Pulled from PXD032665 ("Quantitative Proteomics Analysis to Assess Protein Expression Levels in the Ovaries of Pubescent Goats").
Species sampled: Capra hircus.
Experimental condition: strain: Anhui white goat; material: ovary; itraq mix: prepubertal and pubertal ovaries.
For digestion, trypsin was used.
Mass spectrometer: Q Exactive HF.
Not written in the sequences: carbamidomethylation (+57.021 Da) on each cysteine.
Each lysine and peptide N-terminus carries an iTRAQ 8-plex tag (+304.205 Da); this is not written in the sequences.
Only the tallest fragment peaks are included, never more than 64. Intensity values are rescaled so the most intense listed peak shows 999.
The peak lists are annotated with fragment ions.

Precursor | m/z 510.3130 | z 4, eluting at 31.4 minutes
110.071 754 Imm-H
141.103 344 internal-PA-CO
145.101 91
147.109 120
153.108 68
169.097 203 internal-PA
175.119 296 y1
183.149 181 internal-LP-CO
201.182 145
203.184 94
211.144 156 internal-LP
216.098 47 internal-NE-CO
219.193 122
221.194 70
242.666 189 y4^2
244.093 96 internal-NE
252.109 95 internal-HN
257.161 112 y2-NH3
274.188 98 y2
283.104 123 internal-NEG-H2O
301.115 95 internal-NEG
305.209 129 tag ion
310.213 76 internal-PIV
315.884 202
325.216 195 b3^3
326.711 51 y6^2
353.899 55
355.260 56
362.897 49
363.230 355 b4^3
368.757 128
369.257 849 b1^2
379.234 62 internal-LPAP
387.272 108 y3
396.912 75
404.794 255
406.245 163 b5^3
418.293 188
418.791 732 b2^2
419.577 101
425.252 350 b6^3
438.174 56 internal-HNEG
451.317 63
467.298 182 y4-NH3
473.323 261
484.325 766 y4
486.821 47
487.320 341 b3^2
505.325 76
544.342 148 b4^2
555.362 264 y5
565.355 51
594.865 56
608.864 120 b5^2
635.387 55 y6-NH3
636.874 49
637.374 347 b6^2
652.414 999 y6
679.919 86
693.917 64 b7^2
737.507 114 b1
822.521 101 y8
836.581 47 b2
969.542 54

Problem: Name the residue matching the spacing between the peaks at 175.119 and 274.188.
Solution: Here the gap is 99.069, a match for valine (V) with its residue mass of 99.068.

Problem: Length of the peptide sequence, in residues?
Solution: Residues: 13.

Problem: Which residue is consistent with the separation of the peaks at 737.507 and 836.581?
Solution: The difference is 99.074, which corresponds to valine (V), residue mass 99.068.

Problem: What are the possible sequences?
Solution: KVHNEGLPAPIVR, probability 99%